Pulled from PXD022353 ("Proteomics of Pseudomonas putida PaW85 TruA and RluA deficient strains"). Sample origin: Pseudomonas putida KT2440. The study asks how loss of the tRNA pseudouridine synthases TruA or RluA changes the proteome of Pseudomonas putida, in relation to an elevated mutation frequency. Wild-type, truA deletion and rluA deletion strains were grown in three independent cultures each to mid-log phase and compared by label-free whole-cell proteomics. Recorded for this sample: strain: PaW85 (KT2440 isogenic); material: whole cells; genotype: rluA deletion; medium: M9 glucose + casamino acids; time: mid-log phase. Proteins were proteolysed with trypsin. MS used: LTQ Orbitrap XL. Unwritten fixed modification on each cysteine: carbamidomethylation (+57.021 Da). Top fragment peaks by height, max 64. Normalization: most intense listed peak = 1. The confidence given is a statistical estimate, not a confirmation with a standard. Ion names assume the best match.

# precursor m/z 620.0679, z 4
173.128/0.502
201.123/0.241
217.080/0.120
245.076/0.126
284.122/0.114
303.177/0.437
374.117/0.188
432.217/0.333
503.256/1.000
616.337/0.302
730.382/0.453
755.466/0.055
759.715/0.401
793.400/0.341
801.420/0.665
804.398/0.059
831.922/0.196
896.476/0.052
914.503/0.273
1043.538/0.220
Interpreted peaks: y2 = 303.18, y3 = 432.22, y4 = 503.26, y5 = 616.34, y6 = 730.38, y7 = 801.42, y8 = 914.50, y9 = 1043.54, y14++ = 831.92, y19+++ = 759.72, y20+++ = 793.40, b2 = 201.12, a2 = 173.13, internal TD = 217.08, internal DE = 245.08, internal DEE = 374.12
Possible sequences: {"VTDEELKAQYEKEIANLAEQR": 0.99}
PTMs: none
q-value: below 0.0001
Observed mass: 2476.242 Da
Order taken from the database: D3-K7, A8-K12, Q20-R21